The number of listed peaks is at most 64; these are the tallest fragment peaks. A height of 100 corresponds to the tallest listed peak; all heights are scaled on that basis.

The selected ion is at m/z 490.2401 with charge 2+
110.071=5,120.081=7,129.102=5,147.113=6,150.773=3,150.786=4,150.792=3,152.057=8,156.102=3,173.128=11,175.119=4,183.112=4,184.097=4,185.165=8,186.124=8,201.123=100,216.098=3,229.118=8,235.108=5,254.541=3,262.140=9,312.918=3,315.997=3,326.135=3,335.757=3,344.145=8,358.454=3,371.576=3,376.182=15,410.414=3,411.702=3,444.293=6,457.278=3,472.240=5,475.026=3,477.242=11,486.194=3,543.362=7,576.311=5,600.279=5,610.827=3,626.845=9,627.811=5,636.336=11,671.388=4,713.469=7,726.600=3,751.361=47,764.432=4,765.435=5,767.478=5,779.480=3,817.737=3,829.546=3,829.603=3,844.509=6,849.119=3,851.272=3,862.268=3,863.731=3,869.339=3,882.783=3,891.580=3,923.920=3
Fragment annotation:
147.113  y1
262.140  y2
376.182  y3
636.336  y5
751.361  y6
229.118  b2
344.145  b3
129.102  y1-H2O
472.240  y4-NH3
326.135  b3-H2O
201.123  a2
120.081  F immonium
Interpretation: DIDFINDK (secure)
Mods: none | Molecular formula: C43H66N10O16 | Calculated mass: 978.4658 Da | Precursor error: -0.2 ppm | Backbone bonds with an ion: 5 of 7 | Source protein: Inosine-5'-monophosphate dehydrogenase (CHLRE_14g614300v5, A8JAP7) | Residues: 157-164 | Neutral mass: 978.466 Da

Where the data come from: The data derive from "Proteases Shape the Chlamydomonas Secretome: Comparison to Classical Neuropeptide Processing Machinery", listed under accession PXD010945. This one is from Chlamydomonas reinhardtii. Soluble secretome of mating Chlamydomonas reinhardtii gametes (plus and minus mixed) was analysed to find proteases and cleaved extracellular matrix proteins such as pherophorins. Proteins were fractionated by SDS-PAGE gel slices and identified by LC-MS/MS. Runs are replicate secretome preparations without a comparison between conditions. Recorded for this sample: material: soluble secretome of mating gametes; extract: SDS-PAGE gel slice, tryptic digest. The proteins underwent trypsin digestion. MS used: Orbitrap Fusion.